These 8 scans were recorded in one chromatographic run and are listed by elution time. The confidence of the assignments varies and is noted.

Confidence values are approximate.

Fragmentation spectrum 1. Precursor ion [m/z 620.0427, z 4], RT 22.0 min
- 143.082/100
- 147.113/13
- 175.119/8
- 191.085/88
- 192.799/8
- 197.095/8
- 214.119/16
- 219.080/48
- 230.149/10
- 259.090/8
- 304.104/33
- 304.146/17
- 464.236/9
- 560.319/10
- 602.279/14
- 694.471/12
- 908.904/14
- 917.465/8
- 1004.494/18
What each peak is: 147.113 y1+ +K, 560.319 y4+ +REQ, 917.465 y7+ +EEV, 1004.494 y8+ +S, 908.904 y15++, 219.080 b2+ +SM, 191.085 a2+, 214.119 internal VN, 230.149 internal TK, 259.090 internal EE
ID: SMVNTKPEQAEEESEEVREQK
Confidence: 90%
Alternative assignments: n/a

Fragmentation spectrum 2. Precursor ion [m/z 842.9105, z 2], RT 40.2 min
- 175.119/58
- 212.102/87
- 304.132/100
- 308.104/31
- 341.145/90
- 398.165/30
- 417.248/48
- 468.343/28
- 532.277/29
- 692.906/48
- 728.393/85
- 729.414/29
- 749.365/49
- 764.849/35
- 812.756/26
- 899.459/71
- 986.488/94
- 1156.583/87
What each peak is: 175.119 y1+ +R, 417.248 y3+ +IE, 532.277 y4+ +D, 728.393 y6+ +PV, 899.459 y8+ +GN, 986.488 y9+ +S, 1156.583 y11+ +GL, 212.102 internal PN, 341.145 internal PNE, 398.165 internal PNEG
ID: TSPNEGLSGNPVDIER
Confidence: 90%
Alternative assignments: n/a

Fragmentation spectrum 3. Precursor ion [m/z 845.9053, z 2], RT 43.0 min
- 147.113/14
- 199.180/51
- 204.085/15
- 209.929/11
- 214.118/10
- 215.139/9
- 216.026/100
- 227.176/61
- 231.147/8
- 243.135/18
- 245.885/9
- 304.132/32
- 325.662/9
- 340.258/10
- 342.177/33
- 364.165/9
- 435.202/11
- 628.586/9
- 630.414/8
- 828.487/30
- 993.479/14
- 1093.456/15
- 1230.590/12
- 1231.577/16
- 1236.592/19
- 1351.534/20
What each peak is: 147.113 y1+ +K, 1093.456 y10+, 1351.534 y12+ +EE, 227.176 b2+ +LL, 340.258 b3+ +L, 199.180 a2+
ID: LLLEEDENEDSGSIK
Confidence: 90%
Alternative assignments: n/a

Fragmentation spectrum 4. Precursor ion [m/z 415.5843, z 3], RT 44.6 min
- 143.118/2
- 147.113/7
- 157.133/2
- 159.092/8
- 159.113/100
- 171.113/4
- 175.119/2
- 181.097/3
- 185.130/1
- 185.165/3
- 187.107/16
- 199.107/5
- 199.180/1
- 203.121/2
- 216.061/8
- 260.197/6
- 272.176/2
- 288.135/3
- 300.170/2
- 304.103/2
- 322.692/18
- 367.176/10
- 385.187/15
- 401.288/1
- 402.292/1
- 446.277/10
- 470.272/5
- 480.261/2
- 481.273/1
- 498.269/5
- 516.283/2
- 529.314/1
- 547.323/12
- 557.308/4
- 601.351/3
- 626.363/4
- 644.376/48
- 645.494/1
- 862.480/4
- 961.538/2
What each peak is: 147.113 y1+ +K, 187.107 y3++ +PE, 529.314 y4+ +R, 862.480 y7+ +GYL, 961.538 y8+ +V, 481.273 y8++, 171.113 b2+ +VA, 143.118 a2+
ID: VAIVGYLRPEK
Confidence: 90%
Alternative assignments: n/a

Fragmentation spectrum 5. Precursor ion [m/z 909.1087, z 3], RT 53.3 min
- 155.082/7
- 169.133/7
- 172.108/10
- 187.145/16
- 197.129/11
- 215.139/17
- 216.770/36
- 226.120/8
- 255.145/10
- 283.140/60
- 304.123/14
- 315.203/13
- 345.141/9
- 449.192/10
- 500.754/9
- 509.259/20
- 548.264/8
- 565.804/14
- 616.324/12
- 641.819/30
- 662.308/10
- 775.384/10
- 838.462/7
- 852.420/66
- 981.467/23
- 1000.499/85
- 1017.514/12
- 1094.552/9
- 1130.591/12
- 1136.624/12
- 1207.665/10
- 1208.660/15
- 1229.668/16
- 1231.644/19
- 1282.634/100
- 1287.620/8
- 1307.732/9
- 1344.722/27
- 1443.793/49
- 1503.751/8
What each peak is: 852.420 y8+, 981.467 y9+ +E, 1094.552 y10+ +L, 1287.620 b13+
ID: LGAGGPDDRYSVVSEQLEPAATSSYR
Confidence: 60%
Alternative assignments: n/a

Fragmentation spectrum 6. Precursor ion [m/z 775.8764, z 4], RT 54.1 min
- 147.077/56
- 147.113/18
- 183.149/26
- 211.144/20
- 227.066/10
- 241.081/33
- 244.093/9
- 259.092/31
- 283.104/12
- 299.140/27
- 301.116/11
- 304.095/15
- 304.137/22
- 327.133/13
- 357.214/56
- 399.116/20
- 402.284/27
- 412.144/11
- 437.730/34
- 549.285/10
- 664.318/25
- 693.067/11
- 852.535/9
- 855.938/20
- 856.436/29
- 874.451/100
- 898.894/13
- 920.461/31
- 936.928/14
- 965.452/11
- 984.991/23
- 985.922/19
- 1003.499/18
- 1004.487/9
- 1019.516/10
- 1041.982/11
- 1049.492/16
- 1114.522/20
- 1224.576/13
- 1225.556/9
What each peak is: 147.113 y1+ +K, 549.285 y5+, 664.318 y6+ +D, 874.451 y8+ +PL, 437.730 y8++, 1003.499 y9+ +E, 852.535 b7+, 855.938 b14++, 920.461 b15++ +E, 984.991 b16++ +E, 1049.492 b17++ +E, 856.436 y8-H2O+, 1114.522 y10-H2O+, 183.149 internal PL-CO, 211.144 internal PL, 241.081 internal EE-H2O, 259.092 internal EE
ID: RLLQIIDREGEEEEEEEEPLDESSVK
Confidence: 90%
Alternative assignments: n/a

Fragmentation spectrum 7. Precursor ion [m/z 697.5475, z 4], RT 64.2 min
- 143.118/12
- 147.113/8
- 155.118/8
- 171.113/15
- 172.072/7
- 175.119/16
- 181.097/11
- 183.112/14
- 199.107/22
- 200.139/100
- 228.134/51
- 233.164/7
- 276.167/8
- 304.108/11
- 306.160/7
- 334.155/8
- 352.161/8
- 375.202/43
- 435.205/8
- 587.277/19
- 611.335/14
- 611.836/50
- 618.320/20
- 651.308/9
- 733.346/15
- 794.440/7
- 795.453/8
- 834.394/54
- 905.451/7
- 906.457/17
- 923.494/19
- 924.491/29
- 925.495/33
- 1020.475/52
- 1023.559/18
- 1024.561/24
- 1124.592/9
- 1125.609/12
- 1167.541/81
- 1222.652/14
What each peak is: 175.119 y1+ +R, 587.277 y5+, 171.113 b2+ +GL, 143.118 a2+
ID: GLNC[Carbamidomethyl]EQC[Carbamidomethyl]QDFYHDLPWHPAEDR
Confidence: 60%
Alternative assignments: n/a
Probable second peptide in the scan: NIFWTDSQLDR, 2+, precursor 697.84. Ions: 228.134 b2+, 375.202 b3+, 618.320 y5+, 733.346 y6+, 834.394 y7+, 1020.475 y8+, 1167.541 y9+

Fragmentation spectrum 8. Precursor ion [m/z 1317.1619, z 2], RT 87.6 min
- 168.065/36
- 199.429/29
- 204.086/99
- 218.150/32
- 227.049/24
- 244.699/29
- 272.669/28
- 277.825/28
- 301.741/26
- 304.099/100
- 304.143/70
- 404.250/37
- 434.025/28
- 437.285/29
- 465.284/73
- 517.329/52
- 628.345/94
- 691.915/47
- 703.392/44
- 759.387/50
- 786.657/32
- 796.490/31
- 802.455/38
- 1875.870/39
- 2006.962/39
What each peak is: 218.150 y2+ +AK, 404.250 y4+ +SV, 517.329 y5+ +I, 703.392 y7+ +AD, 802.455 y8+ +V, 465.284 b4+, 628.345 b5+ +Y, 759.387 b6+ +M, 437.285 a4+
ID: TILHYMGTSTFSEYTVVADISVAK
Confidence: 90%
Alternative assignments: n/a

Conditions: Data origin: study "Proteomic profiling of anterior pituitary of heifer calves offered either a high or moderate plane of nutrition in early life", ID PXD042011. Sample: Bos taurus. Conditions of this sample: material: anterior pituitary; time: 21 weeks of age. Proteins were digested with trypsin. The fragmentation method was HCD, and the measurements were made on Q Exactive HF.